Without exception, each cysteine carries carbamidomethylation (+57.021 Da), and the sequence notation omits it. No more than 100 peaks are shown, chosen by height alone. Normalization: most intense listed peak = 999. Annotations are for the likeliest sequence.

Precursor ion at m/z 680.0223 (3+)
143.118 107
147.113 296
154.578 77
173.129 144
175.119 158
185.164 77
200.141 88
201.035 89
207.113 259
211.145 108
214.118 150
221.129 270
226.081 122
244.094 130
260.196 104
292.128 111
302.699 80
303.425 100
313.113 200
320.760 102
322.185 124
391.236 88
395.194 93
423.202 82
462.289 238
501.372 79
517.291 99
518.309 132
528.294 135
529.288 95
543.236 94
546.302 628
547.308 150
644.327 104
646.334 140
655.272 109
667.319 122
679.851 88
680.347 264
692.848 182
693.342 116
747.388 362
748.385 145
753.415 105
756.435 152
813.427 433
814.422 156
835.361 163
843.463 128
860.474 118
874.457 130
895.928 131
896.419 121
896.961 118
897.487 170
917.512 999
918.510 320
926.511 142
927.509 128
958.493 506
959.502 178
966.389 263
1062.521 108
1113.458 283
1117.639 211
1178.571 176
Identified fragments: {"546.302": "b4+", "958.493": "b8+", "747.388": "y6+", "147.113": "y1+", "959.502": "b8+ isotope", "1178.571": "b10+", "756.435": "b6+", "547.308": "b4+ isotope", "748.385": "y6+ isotope", "646.334": "y5+", "528.294": "b4-H2O+", "518.309": "a4+", "843.463": "b7+", "322.185": "b5++", "860.474": "y7+", "1062.521": "y9-H2O+", "260.196": "y2+", "517.291": "y4+"}
Putative peptide: RELFPLSDYGLTEQEIK, 0.99
Calculated mass: 2037.0419 Da
Error: +1.6 ppm
Backbone bonds with an ion: 11 of 16
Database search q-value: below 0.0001
From protein: 2-oxoglutarate dehydrogenase E1 component (sucA, A0ABM5LXN8)
Residues whose order the peaks leave open: R1-F4, Y9-G10, Q14-E15

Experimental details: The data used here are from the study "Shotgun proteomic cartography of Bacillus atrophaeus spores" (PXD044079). Species of origin: Bacillus atrophaeus ATCC 9372. Conditions of this sample: strain: ATCC 9372; material: spores; extract: SDS-PAGE single band, trypsin digest. Protease: trypsin. Which instrument? Q Exactive HF.